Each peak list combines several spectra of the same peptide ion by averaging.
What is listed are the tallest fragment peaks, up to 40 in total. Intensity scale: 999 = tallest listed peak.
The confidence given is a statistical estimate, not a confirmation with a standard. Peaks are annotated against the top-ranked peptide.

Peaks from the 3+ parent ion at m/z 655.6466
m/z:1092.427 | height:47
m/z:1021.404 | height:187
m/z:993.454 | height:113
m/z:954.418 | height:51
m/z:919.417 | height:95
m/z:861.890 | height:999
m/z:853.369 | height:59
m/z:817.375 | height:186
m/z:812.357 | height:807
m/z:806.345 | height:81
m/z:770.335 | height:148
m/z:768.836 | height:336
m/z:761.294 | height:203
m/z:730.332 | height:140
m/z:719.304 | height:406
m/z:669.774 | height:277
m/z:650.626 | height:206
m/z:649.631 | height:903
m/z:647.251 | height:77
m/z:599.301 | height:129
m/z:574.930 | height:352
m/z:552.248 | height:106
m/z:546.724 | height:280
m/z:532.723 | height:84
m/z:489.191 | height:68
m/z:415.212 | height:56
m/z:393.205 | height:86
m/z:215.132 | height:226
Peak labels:
861.89 → y15++
649.63 → precursor-H2O+++
812.36 → y14++
719.30 → y12++
574.93 → y15+++
768.84 → y13++
669.77 → y11++
215.13 → a2
817.38 → y7
730.33 → y6
599.30 → y5
993.45 → b9-H2O
853.37 → y15-NH3++
954.42 → y8
Top hit: EIVSVVHSC(+57.02)HSMGVMHR
ID confidence: very high, 99%
Lower-ranked matches: nothing close
Molecular formula: C81H133N27O24S3; Monoisotopic mass: 1963.9179 Da

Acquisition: Taxon: Zea mays. Method used for fragmentation: CID.